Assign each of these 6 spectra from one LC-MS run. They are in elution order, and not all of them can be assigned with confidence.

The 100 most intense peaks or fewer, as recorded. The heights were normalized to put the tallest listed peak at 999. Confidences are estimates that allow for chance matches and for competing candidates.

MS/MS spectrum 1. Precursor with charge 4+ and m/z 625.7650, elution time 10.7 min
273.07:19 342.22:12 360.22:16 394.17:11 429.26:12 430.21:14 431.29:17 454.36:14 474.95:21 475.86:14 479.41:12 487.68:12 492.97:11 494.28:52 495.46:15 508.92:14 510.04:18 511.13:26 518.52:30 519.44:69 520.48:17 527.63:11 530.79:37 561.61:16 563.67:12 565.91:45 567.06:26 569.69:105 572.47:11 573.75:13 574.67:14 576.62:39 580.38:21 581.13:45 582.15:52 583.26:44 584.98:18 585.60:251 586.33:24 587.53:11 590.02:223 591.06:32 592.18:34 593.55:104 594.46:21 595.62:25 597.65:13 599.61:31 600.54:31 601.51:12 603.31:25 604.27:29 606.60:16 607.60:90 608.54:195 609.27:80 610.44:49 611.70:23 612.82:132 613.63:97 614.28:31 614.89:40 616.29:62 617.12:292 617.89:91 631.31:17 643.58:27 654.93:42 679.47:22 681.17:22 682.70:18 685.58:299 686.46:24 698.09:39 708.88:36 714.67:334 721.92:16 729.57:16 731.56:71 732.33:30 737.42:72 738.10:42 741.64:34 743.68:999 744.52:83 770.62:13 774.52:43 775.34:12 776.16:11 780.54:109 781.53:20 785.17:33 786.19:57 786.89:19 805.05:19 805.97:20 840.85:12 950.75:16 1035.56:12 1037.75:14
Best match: SGQSSYGQHSSGSSQSSGYGQHGSR, fairly high
Labelled peaks: y22 3+ (743.68), y21 3+ (714.67), y20 3+ (685.58), y17 3+ (569.69)

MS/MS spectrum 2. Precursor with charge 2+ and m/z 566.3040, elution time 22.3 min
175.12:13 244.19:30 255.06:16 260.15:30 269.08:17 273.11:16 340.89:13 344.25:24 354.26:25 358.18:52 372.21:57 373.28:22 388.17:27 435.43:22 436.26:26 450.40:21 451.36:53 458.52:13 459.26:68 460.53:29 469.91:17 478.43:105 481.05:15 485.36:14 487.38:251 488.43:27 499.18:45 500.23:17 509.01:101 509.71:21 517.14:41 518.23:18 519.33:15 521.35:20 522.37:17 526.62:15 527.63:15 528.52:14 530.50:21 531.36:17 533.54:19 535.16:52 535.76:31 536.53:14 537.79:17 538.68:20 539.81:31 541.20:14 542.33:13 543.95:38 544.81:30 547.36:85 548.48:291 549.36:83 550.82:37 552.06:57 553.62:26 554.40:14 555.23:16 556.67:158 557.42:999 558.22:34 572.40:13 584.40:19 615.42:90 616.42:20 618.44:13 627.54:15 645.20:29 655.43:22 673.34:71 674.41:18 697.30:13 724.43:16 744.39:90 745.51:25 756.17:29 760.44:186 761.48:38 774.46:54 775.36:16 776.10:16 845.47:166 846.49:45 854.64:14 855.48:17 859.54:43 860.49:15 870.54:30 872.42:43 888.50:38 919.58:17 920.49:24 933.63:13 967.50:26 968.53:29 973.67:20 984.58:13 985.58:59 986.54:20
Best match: LEDRTEQLK, fairly high
Labelled peaks: p-H2O 2+ (557.42), b6 (744.39), b5 (615.42), b8 (985.58), y6 (774.46), b3 (358.18), b7 (872.42), y2 (260.15), b8-NH3 (968.53), b8-H2O (967.50), b6 M+1 (745.51), b5 M+1 (616.42), b8 M+1 (986.54), y6 M+1 (775.36)

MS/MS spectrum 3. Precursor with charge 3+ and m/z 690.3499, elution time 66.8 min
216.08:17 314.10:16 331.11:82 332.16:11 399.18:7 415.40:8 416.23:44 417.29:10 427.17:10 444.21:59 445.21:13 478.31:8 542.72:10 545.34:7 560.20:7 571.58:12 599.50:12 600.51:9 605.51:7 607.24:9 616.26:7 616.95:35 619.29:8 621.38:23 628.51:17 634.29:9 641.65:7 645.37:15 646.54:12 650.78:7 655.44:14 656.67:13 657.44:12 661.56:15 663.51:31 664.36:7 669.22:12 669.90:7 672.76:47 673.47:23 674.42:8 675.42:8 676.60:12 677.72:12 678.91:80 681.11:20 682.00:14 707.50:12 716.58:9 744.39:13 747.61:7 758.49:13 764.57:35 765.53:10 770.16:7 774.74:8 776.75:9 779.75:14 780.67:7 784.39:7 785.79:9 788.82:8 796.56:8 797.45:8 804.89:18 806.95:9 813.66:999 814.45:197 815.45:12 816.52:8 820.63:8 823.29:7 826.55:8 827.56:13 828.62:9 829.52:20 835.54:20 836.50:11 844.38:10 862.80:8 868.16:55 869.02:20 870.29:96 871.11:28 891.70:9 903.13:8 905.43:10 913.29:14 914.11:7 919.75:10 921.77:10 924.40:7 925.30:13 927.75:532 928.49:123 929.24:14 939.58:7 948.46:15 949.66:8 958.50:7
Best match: SQDIPQDIITMSSEVHLR, fairly high
Labelled peaks: y14 2+ (813.66), y16 2+ (927.75), y15 2+ (870.29), b3 (331.11), b4 (444.21), a4 (416.23), b14-H2O 2+ (764.57), b4 M+1 (445.21)

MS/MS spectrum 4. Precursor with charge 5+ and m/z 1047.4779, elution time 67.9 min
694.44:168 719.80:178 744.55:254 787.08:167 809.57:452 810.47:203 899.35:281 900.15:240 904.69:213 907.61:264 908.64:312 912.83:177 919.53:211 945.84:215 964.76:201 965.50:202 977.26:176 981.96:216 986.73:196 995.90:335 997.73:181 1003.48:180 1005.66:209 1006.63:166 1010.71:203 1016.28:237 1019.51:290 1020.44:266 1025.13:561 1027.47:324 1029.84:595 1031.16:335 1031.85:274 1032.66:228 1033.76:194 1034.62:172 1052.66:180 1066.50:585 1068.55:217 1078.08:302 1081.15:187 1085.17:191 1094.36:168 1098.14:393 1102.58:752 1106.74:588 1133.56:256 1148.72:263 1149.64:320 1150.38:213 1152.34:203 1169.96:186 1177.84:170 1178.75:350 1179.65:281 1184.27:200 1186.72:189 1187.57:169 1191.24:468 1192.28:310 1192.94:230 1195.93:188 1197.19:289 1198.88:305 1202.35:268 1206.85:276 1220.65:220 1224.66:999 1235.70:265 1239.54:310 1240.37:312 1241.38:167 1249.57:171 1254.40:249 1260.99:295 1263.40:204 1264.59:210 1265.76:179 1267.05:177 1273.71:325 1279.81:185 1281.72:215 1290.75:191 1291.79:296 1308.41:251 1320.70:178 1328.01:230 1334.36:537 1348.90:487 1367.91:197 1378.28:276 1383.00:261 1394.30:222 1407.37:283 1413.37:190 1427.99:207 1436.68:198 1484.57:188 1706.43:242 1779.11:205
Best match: no peptide assigned

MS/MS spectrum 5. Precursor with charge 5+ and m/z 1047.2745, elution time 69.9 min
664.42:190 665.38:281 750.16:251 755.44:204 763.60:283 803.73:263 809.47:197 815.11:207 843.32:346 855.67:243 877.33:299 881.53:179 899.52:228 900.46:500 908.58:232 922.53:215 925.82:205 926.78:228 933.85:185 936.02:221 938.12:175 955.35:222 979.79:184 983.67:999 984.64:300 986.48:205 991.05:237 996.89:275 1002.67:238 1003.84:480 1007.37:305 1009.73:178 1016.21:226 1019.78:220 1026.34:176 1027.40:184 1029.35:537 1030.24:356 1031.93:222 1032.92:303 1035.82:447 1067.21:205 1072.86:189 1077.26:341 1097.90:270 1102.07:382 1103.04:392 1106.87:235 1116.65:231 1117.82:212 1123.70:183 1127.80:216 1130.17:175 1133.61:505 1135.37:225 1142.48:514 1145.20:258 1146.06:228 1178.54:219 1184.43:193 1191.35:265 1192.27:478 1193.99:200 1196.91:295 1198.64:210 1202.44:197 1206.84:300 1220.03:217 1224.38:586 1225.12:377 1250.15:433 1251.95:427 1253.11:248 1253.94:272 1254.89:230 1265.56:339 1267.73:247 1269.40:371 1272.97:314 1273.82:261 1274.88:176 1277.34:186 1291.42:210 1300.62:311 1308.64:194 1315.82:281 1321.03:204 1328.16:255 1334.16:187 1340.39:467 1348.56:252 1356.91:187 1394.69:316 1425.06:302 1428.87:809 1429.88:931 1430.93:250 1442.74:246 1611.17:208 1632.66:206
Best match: none found

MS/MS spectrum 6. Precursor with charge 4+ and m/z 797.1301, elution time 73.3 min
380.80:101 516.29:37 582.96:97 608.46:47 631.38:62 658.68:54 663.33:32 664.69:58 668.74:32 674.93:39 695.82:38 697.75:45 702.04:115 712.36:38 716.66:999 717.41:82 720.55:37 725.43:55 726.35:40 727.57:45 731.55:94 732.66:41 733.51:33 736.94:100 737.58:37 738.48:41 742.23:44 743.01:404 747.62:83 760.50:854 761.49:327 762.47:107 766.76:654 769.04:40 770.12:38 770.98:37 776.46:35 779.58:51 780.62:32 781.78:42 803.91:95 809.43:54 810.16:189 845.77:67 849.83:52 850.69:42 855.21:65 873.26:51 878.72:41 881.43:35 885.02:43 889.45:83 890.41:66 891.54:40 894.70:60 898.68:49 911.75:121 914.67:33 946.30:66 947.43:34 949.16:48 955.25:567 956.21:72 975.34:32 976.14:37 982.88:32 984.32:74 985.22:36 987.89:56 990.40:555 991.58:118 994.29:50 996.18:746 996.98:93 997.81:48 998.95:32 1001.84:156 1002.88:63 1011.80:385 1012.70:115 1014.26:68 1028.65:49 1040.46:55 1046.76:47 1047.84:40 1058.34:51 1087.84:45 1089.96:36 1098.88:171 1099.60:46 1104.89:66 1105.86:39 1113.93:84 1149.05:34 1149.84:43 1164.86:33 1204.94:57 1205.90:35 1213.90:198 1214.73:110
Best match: no reliable match

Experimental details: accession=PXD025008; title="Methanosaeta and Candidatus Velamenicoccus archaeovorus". Experimental condition: run type: fraction series; organism: Methanosaeta and Candidatus Velamenicoccus archaeovorus (enrichment culture); material: cells; medium: methanogenic medium with limonene as carbon source; fraction: gel slice 10. Proteins were cut into peptides with trypsin. The instrument was LTQ Orbitrap Velos, and the fragmentation method was CID. Fragment m/z values are accurate only to about 0.5.